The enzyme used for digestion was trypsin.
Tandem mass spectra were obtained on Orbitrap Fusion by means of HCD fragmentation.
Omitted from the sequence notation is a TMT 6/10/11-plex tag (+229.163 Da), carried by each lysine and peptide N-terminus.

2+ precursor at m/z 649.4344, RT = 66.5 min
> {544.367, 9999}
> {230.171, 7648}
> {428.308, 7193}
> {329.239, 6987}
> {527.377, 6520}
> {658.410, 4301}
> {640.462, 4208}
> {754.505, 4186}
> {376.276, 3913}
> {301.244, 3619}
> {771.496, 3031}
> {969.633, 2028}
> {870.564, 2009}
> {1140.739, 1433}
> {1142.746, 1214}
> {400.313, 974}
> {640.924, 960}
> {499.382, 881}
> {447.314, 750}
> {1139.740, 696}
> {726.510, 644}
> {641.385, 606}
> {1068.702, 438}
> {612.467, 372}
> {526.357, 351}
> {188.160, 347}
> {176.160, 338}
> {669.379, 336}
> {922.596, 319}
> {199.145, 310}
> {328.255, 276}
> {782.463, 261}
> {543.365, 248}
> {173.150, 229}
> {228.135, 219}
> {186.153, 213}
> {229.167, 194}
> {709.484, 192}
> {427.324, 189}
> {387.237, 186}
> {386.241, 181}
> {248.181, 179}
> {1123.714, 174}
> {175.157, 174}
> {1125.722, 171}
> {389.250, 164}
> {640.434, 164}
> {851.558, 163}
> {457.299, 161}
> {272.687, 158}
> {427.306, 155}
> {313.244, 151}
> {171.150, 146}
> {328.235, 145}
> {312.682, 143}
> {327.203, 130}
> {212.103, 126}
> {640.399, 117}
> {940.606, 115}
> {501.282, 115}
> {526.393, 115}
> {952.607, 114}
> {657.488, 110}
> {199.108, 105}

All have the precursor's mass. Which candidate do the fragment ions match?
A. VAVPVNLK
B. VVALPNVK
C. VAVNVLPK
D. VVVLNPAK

VVVLNPAK (D). Count the b and y ions that match: 4 for A, 7 for B, 4 for C and 14 for D.

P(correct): 99%
Interpreted peaks: 376.28 (y1), 447.31 (y2), 544.37 (y3), 658.41 (y4), 771.50 (y5), 870.56 (y6), 969.63 (y7), 329.24 (b1), 428.31 (b2), 527.38 (b3), 640.46 (b4), 754.51 (b5), 851.56 (b6), 922.60 (b7), 526.36 (y3-18), 640.40 (y4-18), 641.39 (y4-17), 952.61 (y7-17), 301.24 (a1), 400.31 (a2), 499.38 (a3), 612.47 (a4), 726.51 (a5), 640.43 (prec-18^2), 640.92 (prec-17^2), 171.15 (int(VV-28)), 199.15 (int(VV)), 212.10 (int(NP)), 228.14 (int(LN)), 327.20 (int(VLN)), 230.17 (intact tag)